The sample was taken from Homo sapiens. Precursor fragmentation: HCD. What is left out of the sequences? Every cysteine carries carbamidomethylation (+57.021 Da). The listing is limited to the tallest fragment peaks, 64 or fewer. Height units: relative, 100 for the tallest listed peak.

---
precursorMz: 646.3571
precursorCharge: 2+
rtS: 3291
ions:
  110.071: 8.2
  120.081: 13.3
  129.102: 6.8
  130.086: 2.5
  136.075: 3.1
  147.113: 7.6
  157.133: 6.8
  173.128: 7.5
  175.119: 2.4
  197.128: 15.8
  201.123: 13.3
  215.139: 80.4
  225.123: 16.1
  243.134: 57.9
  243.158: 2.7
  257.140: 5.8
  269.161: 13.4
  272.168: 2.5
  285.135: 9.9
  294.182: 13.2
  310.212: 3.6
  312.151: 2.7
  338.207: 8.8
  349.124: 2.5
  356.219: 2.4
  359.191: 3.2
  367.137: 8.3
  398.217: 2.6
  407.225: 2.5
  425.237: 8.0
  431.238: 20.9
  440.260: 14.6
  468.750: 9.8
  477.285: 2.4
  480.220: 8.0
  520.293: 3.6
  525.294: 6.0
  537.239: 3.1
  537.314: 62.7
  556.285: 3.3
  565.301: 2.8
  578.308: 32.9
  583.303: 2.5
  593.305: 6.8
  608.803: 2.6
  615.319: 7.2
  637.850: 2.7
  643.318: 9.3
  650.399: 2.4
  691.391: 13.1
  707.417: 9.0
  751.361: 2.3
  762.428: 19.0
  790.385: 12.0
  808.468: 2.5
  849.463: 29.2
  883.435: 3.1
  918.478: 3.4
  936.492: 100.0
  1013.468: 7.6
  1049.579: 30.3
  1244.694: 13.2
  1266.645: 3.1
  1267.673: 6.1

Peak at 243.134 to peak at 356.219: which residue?
The residue mass of leucine or isoleucine (L/I) is 113.084, which matches the gap of 113.085.

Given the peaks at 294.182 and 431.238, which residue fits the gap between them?
Measured gap 137.056 versus residue mass 137.059: a match to histidine (H).

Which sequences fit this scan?
ELISSAIFHFK
Estimated probability: 99%

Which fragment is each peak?
| m/z | ion |
|---|---|
| 147.11 | y1 |
| 294.18 | y2 |
| 431.24 | y3 |
| 578.31 | y4 |
| 691.39 | y5 |
| 762.43 | y6 |
| 849.46 | y7 |
| 425.24 | y7 2+ |
| 936.49 | y8 |
| 468.75 | y8 2+ |
| 1049.58 | y9 |
| 525.29 | y9 2+ |
| 243.13 | b2 |
| 356.22 | b3 |
| 129.10 | y1-H2O |
| 130.09 | y1-NH3 |
| 918.48 | y8-H2O |
| 225.12 | b2-H2O |
| 338.21 | b3-H2O |
| 583.30 | b6-H2O |
| 215.14 | a2 |
| 637.85 | parent-NH3 2+ |
| 173.13 | IS-CO internal |
| 201.12 | IS internal |
| 257.14 | FH-CO internal |
| 285.14 | FH internal |
| 359.19 | ISSA internal |
| 398.22 | IFH internal |
| 110.07 | imm H |
| 120.08 | imm F |

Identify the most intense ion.
Ion y8 is the peak at m/z 936.492: the last 8 residues (SSAIFHFK), charge 1+.

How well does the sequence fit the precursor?
Against the calculated m/z of 646.3559, the error is +1.9 ppm.